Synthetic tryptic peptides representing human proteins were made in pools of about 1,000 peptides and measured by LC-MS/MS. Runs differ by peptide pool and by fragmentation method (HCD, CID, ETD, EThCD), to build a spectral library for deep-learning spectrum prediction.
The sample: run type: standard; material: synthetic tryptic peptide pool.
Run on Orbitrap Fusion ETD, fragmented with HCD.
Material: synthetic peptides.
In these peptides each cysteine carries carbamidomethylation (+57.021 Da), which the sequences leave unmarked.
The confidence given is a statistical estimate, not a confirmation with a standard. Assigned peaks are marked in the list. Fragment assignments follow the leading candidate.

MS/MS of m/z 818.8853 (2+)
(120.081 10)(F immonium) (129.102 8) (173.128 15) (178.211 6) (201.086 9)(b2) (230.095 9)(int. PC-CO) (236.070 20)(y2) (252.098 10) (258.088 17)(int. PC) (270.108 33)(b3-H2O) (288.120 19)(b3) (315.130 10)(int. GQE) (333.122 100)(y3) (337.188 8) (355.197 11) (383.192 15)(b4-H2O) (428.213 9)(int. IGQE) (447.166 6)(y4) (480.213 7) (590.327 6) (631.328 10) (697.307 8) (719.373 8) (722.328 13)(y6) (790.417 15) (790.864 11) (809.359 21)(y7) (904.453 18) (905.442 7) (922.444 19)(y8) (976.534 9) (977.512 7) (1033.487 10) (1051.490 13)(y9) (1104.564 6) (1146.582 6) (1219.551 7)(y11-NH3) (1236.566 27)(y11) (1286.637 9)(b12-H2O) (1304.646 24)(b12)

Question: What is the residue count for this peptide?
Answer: The peptide has 15 residues.

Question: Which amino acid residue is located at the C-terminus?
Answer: That is glycine (G).

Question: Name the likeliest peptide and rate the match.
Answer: {"EASIGQELSKFNPCG": 0.99}

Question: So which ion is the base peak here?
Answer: That's y3 at m/z 333.122, in other words the last 3 residues (PCG), charge 1+.

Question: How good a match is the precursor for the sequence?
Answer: That is an error of -0.1 ppm, since the calculated m/z is 818.8854.